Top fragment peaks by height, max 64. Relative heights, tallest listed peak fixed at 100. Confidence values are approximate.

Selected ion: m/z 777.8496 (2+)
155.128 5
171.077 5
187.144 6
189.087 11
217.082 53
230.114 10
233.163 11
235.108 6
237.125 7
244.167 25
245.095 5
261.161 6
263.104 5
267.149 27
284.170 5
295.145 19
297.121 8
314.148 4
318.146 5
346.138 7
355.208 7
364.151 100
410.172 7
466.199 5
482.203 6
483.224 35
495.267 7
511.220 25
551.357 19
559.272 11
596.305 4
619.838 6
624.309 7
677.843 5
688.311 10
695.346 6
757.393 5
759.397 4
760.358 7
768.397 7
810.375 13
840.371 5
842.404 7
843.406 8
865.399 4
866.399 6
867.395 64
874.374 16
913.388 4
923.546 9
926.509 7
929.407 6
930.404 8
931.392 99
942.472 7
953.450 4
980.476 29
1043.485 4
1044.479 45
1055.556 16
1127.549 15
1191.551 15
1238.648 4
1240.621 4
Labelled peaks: b(3) (364.151) | y(9) (931.392) | b(8) (867.395) | b(2) (217.082) | y(10) (1044.479) | a(4) (483.224) | y(10)-CH4SO (980.476) | internal FF-CO (267.149) | b(4) (511.220) | internal FF (295.145) | y(8) (874.374) | y(11)-CH4SO (1127.549) | y(11) (1191.551) | y(8)-CH4SO (810.375) | internal FI-CO (233.163) | y(5) (559.272) | a(2) (189.087) | y(6) (688.311) | y(5)-CH4SO (495.267) | b(5) (624.309) | y(3) (355.208) | internal DFF (410.172) | b(3)-H2O (346.138) | internal FI (261.161) | internal DF-CO (235.108) | y(1) (155.128) | y(2) (284.170) | internal DF (263.104) | y(9)²⁺ (466.199) | y(9)-H2O (913.388)
Candidates:
* TDFFIGGEEGM(ox)AEK(+8), probability 99%
Modified residues: oxidation on M11 and a heavy SILAC label on K14
Molecular formula: C61[13C]6H99N13[15N]2O25S
Mass error: +3.0 ppm
Explained intensity: 73%
Backbone bonds with an ion: 10 of 13
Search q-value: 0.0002
Protein: Nuclear migration protein nudC (NUDC, Q9Y266)
Protein positions: 40-53
Observed mass: 1553.685 Da

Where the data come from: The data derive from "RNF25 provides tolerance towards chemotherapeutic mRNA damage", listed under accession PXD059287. Sample organism: Homo sapiens. Digestion of the proteins employed trypsin. Spectra were recorded on Q Exactive Plus using HCD fragmentation.